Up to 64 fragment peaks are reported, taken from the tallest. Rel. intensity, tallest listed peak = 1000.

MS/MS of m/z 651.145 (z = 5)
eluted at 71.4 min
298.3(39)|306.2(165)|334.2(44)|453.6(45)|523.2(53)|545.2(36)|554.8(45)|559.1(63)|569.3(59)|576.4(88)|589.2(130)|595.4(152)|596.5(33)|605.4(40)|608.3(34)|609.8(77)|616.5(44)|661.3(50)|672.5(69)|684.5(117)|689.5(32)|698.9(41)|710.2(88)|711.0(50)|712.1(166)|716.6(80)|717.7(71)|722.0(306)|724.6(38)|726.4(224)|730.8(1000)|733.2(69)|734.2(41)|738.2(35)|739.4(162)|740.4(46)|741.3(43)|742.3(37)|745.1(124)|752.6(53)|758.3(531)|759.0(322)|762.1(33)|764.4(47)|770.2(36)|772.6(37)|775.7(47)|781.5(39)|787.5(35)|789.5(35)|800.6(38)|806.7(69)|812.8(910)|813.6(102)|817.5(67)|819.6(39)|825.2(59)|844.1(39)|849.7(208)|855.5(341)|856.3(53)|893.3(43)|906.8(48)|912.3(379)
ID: (+57.02)-YLGQGLQYGSFTDLRHPTDLLSHPLPLR
Reliability: 0.50
Precursor neutral mass: 3250.689 Da
Assignments:
mz,ion
812.8,y21+++
758.3,y20+++
912.3,y24+++
855.5,y22+++
306.2,a2+
739.4,y19+++
595.4,y5+
589.2,y15+++
710.2,y18+++
576.4,b5+
334.2,b2+
819.6,y7+
596.5,y5+ 13C

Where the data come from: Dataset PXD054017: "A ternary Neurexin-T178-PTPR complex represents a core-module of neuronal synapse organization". Species listed for the study: Mus musculus and Rattus norvegicus. Conditions of this sample: material: brain membrane fraction; treatment: affinity purification with anti-RTN4R; method: Orbitrap Elite, CID top10. Digestion: trypsin. Fragment m/z values are accurate only to about 0.5.